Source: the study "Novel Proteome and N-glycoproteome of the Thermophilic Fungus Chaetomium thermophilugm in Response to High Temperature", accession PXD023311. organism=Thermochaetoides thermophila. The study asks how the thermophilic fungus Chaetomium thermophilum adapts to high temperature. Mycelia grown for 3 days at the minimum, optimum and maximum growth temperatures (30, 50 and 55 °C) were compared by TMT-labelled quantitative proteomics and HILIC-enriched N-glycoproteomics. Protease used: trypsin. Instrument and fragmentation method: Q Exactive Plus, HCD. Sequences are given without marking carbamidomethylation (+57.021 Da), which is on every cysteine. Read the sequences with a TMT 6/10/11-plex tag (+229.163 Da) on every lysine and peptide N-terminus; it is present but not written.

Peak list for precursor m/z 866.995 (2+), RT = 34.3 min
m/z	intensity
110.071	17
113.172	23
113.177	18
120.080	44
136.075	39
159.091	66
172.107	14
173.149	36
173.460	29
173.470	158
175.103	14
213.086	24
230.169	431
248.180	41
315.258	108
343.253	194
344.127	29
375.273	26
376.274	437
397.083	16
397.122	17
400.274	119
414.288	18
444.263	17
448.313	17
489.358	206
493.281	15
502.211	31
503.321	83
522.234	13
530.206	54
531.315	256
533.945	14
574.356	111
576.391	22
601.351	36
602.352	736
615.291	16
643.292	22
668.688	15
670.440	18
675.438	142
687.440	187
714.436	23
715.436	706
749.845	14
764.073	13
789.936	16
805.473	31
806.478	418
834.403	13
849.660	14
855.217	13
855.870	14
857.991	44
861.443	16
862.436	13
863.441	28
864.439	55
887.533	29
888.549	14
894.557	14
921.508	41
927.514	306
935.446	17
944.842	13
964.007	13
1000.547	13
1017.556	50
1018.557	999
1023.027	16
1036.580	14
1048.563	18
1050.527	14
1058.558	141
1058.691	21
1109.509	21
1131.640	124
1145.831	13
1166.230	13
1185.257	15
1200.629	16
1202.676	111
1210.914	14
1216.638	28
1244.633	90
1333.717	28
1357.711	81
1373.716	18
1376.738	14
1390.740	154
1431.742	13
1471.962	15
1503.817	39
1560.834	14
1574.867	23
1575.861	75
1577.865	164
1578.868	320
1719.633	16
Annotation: 376.274 is y(1) +K, 489.358 is y(2) +I, 675.438 is y(3) +W, 806.478 is y(4) +M, 921.508 is y(5) +D, 1018.557 is y(6) +P, 1131.640 is y(7) +I, 1202.676 is y(8) +A, 1333.717 is y(9) +M, 1390.740 is y(10) +G, 343.253 is b(1) +L, 400.274 is b(2) +G, 531.315 is b(3) +M, 602.352 is b(4) +A, 715.436 is b(5) +I, 927.514 is b(7) +PD, 1058.558 is b(8) +M, 1244.633 is b(9) +W, 1357.711 is b(10) +I, 1000.547 is y(6)-H2O, 1373.716 is y(10)-NH3, 315.258 is a(1), 503.321 is a(3), 574.356 is a(4), 687.440 is a(5), 1216.638 is a(9), 857.991 is p-H2O^2+, 213.086 is int(PD), 344.127 is int(PDM), 530.206 is int(PDMW), 643.292 is int(PDMWI), 159.091 is immonium W, 230.169 is tag ion
Top hit: LGMAIPDMWIK
Match probability: 0.99
Calculated monoisotopic mass: 1731.9822 Da | Cleavages seen: 10 of 10 | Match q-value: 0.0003 | Organism: Chaetomium thermophilum | Observed mass: 1731.975 Da